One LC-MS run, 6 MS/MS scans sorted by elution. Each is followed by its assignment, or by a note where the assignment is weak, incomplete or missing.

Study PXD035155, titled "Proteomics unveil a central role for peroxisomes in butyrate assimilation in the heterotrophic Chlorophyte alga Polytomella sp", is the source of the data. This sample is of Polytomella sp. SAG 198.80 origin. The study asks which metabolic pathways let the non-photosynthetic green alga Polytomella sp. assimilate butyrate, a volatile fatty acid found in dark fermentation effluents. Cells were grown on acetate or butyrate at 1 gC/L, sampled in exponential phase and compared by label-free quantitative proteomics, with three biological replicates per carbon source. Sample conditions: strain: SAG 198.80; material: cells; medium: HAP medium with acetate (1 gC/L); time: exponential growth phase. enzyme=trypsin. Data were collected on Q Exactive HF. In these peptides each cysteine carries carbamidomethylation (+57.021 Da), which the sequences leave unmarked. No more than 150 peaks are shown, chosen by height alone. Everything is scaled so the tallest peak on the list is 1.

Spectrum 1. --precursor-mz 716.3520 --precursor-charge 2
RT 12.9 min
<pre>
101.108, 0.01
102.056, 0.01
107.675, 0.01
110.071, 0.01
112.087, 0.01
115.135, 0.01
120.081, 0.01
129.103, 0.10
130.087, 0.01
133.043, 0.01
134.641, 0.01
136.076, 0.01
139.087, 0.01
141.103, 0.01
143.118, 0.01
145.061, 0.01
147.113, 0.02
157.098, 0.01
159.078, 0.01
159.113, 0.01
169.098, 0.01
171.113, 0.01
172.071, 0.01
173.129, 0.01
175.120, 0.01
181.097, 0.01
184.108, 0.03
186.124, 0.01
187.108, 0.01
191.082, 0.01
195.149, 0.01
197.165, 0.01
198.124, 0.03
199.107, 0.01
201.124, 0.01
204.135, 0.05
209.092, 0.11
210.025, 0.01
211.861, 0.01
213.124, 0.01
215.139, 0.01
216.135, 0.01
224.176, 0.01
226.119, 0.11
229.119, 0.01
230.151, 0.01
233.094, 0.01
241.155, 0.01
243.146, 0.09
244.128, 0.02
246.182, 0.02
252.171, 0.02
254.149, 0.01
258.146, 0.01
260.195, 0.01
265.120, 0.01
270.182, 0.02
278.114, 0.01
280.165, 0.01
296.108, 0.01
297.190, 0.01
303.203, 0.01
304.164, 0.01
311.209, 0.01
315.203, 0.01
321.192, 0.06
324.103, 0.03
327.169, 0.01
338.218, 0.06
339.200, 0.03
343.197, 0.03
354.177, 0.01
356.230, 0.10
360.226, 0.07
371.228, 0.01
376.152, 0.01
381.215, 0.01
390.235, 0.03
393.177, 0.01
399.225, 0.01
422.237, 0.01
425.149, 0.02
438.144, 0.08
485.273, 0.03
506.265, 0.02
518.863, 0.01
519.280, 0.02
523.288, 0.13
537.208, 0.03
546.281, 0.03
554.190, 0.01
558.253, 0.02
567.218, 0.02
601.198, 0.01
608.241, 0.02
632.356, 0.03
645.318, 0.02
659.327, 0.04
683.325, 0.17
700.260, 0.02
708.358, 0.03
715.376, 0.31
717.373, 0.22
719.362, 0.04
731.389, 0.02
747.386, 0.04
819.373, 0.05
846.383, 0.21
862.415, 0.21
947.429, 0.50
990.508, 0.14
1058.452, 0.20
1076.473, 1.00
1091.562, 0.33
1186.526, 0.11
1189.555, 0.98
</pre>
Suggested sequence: NKLETYCYNVK (99%)
Modified residues: only the fixed ones; Calculated mass: 1430.6864 Da; Mass error: +2.1 ppm; Intensity explained: 65%; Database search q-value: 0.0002; Protein match: Uncharacterized protein (PPAR00522_LOCUS9605, A0A7S0UZ16); Order taken from the database: none
Peak assignments: [(147.11, "y1"), (246.18, "y2"), (360.23, "y3"), (523.29, "y4"), (683.33, "y5"), (846.38, "y6"), (947.43, "y7"), (1076.47, "y8"), (1189.56, "y9"), (659.33, "y10 2+"), (243.15, "b2"), (356.23, "b3"), (485.27, "b4"), (1186.53, "b9"), (129.10, "y1-H2O"), (130.09, "y1-NH3"), (343.20, "y3-NH3"), (506.27, "y4-NH3"), (1058.45, "y8-H2O"), (226.12, "b2-NH3"), (338.22, "b3-H2O"), (339.20, "b3-NH3"), (265.12, "int. TY"), (278.11, "int. YN"), (296.11, "int. YC-CO"), (324.10, "int. YC"), (371.23, "int. KLE"), (425.15, "int. TYC"), (438.14, "int. CYN"), (554.19, "int. ETYC"), (101.11, "imm(K)"), (102.06, "imm(E)"), (133.04, "imm(C(cam))"), (136.08, "imm(Y)")]

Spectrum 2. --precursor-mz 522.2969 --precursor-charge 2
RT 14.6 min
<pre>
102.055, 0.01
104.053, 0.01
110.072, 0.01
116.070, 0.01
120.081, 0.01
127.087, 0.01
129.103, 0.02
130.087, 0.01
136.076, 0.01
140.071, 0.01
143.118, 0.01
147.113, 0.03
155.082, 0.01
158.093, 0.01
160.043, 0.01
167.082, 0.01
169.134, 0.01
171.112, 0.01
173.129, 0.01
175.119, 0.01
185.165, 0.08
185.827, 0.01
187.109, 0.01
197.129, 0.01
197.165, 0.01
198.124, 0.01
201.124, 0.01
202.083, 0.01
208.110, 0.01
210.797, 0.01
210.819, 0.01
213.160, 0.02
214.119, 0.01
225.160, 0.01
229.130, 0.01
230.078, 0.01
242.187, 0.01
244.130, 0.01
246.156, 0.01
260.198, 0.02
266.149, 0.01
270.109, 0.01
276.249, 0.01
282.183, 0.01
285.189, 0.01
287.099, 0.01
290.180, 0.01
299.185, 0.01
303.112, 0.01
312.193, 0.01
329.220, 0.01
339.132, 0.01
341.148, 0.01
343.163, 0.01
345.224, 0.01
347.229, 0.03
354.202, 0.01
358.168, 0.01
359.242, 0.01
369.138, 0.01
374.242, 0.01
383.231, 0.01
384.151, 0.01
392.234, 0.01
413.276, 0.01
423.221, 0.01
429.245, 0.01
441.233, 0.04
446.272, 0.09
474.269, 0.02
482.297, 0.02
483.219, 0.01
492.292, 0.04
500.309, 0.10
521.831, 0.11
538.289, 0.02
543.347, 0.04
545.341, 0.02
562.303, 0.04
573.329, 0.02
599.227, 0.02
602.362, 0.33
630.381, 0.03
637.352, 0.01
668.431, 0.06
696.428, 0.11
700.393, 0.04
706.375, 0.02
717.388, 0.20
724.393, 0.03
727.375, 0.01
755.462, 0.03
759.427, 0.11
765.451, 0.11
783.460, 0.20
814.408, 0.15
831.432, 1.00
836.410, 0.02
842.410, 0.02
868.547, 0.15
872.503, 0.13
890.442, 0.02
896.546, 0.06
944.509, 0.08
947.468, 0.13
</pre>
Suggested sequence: VINDGVSIAR (99%)
Modified residues: none; Calculated mass: 1042.5771 Da; Mass error: +2.0 ppm; Intensity explained: 49%; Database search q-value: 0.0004; Protein match: Uncharacterized protein (PPAR00522_LOCUS17407, A0A7S0VAL2); Order taken from the database: none
Peak assignments: [(175.12, "y1"), (246.16, "y2"), (359.24, "y3"), (446.27, "y4"), (545.34, "y5"), (602.36, "y6"), (717.39, "y7"), (831.43, "y8"), (944.51, "y9"), (213.16, "b2"), (158.09, "y1-NH3"), (229.13, "y2-NH3"), (429.25, "y4-NH3"), (814.41, "y8-NH3"), (185.17, "a2"), (173.13, "int. SI-CO"), (187.11, "int. VS"), (201.12, "int. SI"), (202.08, "int. ND-CO"), (230.08, "int. ND"), (244.13, "int. GVS"), (287.10, "int. NDG"), (343.16, "int. IND")]

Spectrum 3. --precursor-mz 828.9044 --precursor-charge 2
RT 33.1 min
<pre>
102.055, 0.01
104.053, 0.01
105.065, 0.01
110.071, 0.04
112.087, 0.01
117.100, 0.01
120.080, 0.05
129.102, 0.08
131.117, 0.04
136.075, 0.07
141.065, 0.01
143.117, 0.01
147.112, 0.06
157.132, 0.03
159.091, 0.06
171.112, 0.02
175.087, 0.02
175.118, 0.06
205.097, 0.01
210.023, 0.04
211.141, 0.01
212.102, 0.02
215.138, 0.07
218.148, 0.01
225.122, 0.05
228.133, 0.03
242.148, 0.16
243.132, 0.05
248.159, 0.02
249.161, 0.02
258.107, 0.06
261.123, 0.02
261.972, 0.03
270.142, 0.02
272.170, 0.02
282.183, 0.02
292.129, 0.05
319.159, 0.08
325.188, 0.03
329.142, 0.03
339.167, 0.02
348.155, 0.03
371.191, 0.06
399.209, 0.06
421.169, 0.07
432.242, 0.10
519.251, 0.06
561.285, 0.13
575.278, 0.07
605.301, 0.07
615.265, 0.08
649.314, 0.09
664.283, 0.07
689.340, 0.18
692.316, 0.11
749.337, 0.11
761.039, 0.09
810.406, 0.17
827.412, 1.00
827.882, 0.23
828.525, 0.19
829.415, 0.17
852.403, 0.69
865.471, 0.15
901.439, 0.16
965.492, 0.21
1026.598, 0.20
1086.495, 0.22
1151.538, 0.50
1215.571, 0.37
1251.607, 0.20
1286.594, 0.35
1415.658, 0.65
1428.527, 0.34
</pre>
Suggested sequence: IQEASYIYQELGDK (99%)
Modified residues: none; Calculated mass: 1655.8043 Da; Mass error: -6.0 ppm; Intensity explained: 39%; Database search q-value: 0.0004; Protein match: Coatomer subunit epsilon (PPAR00522_LOCUS17891, A0A7S0VBN2); Order taken from the database: I1-Q2, S5-Y6, G12-D13
Peak assignments: [(147.11, "y1"), (319.16, "y3"), (432.24, "y4"), (561.29, "y5"), (689.34, "y6"), (852.40, "y7"), (965.49, "y8"), (1215.57, "y10"), (1415.66, "y12"), (242.15, "b2"), (371.19, "b3"), (692.32, "b6"), (129.10, "y1-H2O"), (225.12, "b2-NH3"), (143.12, "int. LG-CO"), (171.11, "int. LG"), (215.14, "int. EL-CO"), (243.13, "int. EL"), (258.11, "int. QE"), (292.13, "int. YQ"), (329.14, "int. QEA"), (421.17, "int. YQE"), (102.06, "imm(E)"), (136.08, "imm(Y)")]

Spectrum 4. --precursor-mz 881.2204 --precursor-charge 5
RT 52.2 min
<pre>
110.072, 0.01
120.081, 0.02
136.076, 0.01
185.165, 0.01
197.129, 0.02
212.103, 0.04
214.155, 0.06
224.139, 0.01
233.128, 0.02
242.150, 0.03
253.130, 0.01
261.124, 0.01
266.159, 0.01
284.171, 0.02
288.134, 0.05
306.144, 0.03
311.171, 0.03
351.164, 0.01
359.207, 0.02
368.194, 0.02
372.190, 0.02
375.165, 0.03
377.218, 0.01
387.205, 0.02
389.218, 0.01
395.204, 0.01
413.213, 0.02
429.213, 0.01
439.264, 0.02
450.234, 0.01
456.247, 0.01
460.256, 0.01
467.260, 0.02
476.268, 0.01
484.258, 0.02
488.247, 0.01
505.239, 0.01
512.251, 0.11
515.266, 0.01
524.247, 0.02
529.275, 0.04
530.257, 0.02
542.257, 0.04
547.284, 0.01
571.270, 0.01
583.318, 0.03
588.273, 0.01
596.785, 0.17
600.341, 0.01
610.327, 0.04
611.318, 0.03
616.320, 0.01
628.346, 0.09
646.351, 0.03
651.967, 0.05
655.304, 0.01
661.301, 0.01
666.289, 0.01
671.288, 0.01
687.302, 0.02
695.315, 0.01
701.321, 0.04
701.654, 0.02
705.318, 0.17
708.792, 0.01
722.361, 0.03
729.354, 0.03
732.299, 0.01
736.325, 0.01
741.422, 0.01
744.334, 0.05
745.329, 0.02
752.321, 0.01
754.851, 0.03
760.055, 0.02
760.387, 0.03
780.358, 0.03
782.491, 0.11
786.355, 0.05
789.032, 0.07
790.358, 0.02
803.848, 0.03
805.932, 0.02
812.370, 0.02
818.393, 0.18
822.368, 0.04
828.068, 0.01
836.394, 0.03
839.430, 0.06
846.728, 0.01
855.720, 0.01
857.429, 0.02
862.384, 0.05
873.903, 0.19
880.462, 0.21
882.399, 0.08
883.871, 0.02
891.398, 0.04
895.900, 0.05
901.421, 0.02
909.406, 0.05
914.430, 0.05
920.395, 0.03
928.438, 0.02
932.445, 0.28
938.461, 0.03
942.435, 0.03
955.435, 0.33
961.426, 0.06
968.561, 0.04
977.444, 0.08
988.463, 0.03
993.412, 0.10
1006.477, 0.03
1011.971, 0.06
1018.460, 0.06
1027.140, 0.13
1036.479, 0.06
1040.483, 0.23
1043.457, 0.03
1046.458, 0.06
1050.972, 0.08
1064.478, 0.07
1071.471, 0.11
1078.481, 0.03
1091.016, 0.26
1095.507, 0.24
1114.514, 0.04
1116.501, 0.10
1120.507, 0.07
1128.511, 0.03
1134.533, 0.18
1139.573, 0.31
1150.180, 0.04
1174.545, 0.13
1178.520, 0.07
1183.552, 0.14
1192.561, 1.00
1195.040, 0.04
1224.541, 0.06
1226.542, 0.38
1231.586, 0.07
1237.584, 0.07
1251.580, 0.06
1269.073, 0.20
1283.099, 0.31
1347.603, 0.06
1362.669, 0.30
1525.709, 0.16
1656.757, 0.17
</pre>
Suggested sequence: QIFGTVPNVGVFDTAYHQTM(ox)PAHAFMYGLPYNLYEEHK (85%) / QIFGTVPNVGVFDTAYHQTMPAHAFM(ox)YGLPYNLYEEHK (5%)
Positional isomers that this scan does not fully resolve.
Modified residues: oxidation on M20; Calculated mass: 4401.0663 Da; Mass error: -0.2 ppm; Intensity explained: 38%; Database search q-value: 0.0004; Protein match: Probable acetate kinase (PPAR00522_LOCUS19293, A0A7S0VF08); Order taken from the database: Q1-I2, G4-T5, P7-A22, H23-F25, G28-L29, H37-K38
Peak assignments for the leading candidate: [(284.17, "y2"), (413.21, "y3"), (542.26, "y4"), (705.32, "y5"), (818.39, "y6"), (932.45, "y7"), (1095.51, "y8"), (1192.56, "y9"), (596.79, "y9 2+"), (1362.67, "y11"), (1525.71, "y12"), (1656.76, "y13"), (1006.48, "y16 2+"), (242.15, "b2"), (389.22, "b3"), (547.28, "b5"), (646.35, "b6"), (266.16, "y2-H2O"), (395.20, "y3-H2O"), (524.25, "y4-H2O"), (687.30, "y5-H2O"), (914.43, "y7-H2O"), (1078.48, "y8-NH3"), (1174.55, "y9-H2O"), (588.27, "y9-NH3 2+"), (754.85, "y12-NH3 2+"), (224.14, "b2-H2O"), (372.19, "b3-NH3"), (429.21, "b4-NH3"), (529.28, "b5-H2O"), (530.26, "b5-NH3"), (628.35, "b6-H2O"), (839.43, "b8-H2O"), (214.16, "a2"), (288.13, "int. FGT-H2O"), (306.14, "int. FGT"), (311.17, "int. VPN"), (368.19, "int. PNVG"), (375.17, "int. PYN"), (467.26, "int. PNVGV"), (488.25, "int. LPYN"), (655.30, "int. PAHAFM"), (780.36, "int. PYNLYE"), (110.07, "imm(H)"), (120.08, "imm(F)"), (136.08, "imm(Y)")]

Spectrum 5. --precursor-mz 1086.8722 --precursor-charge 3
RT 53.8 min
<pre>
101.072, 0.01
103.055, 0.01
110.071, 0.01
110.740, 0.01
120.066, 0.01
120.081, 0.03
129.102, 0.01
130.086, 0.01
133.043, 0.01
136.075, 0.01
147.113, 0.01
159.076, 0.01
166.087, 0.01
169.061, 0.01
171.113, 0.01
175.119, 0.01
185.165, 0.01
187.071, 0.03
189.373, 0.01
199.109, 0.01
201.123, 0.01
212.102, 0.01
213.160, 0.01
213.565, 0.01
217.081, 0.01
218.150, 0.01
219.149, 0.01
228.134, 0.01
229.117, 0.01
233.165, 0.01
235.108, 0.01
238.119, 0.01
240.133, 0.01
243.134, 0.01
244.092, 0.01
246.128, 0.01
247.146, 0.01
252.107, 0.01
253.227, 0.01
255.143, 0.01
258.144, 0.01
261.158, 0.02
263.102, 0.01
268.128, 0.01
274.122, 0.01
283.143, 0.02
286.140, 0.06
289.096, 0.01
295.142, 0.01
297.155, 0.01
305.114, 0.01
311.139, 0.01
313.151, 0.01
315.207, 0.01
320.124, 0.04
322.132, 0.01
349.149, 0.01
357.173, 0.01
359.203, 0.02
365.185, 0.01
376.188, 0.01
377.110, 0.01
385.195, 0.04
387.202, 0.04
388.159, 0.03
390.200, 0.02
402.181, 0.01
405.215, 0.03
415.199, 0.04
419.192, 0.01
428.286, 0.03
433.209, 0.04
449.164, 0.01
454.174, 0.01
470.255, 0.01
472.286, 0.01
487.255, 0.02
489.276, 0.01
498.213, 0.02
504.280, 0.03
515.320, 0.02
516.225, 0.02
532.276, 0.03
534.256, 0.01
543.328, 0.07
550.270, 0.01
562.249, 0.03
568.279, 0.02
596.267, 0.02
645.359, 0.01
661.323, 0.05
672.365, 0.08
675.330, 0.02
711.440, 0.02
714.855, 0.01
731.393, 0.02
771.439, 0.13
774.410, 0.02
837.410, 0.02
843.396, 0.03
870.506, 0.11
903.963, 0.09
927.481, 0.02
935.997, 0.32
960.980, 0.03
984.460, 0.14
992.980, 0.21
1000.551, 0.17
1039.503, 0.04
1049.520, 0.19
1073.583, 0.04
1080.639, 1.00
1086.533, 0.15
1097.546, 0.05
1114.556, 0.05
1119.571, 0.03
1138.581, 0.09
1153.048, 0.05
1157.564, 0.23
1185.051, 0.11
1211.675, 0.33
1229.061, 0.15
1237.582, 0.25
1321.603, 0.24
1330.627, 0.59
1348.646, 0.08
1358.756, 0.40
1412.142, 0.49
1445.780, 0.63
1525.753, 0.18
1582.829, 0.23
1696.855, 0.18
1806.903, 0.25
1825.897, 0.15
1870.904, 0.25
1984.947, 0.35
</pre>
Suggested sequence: LVGDFLEVQCINPTFICDHPQLM(ox)SPLAK (90%)
Modified residues: oxidation on M23; Calculated mass: 3257.5923 Da; Mass error: +0.8 ppm; Intensity explained: 20%; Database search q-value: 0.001; Protein match: Lysine--tRNA ligase (PPAR00522_LOCUS17326, A0A7S0YMZ5); Order taken from the database: L1-V2, G3-F5, V8-C10, P13-F15, I16-H19, P20-M23, P25-L26
Peak assignments: [(147.11, "y1"), (218.15, "y2"), (428.29, "y4"), (515.32, "y5"), (1000.55, "y9"), (1525.75, "y13"), (1870.90, "y16"), (1984.95, "y17"), (992.98, "y17 2+"), (1049.52, "y18 2+"), (213.16, "b2"), (532.28, "b5"), (645.36, "b6"), (774.41, "b7"), (129.10, "y1-H2O"), (130.09, "y1-NH3"), (201.12, "y2-NH3"), (711.44, "y7-CH4SO"), (960.98, "y17-CH4SO 2+"), (984.46, "y17-NH3 2+"), (1185.05, "y20-NH3 2+"), (185.17, "a2"), (504.28, "a5"), (101.07, "imm(Q)"), (110.07, "imm(H)"), (120.08, "imm(F)"), (133.04, "imm(C(cam))")]
Likely also present: EGVFYGQCSEICGANHSFMPIVVEAISPR/3 at m/z 1085.51, with y1 175.12, b2 187.07, b3 286.14, y3 359.20, b4 433.21, y4 472.29, y5 543.33, b5 596.27, y6 672.37, y7 771.44, y8 870.51, y10 1080.64, y11 1211.68, y12 1358.76, y13 1445.78

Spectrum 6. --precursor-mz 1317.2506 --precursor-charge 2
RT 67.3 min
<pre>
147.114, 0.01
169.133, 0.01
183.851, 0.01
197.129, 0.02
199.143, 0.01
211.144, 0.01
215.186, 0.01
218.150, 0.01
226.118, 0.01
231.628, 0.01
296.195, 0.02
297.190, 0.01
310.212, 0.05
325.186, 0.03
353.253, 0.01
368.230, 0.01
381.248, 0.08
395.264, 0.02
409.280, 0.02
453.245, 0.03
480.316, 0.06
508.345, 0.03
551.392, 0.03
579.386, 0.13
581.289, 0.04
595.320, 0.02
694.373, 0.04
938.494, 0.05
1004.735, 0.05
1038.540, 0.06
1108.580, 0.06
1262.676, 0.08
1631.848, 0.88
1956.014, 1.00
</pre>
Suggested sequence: VVVPVLAPGAVPAAAAAAATEILFTDAK (60%)
Peak assignments: [(147.11, "y1"), (218.15, "y2"), (581.29, "y5"), (694.37, "y6"), (1108.58, "y10"), (1631.85, "y17"), (1956.01, "y21"), (199.14, "b2"), (395.26, "b4"), (169.13, "int. VP-CO"), (197.13, "int. VP"), (226.12, "int. APG"), (296.20, "int. VVP"), (310.21, "int. PVL"), (325.19, "int. PGAV"), (381.25, "int. PVLA"), (409.28, "int. VPVL"), (453.25, "int. PAAAAA")]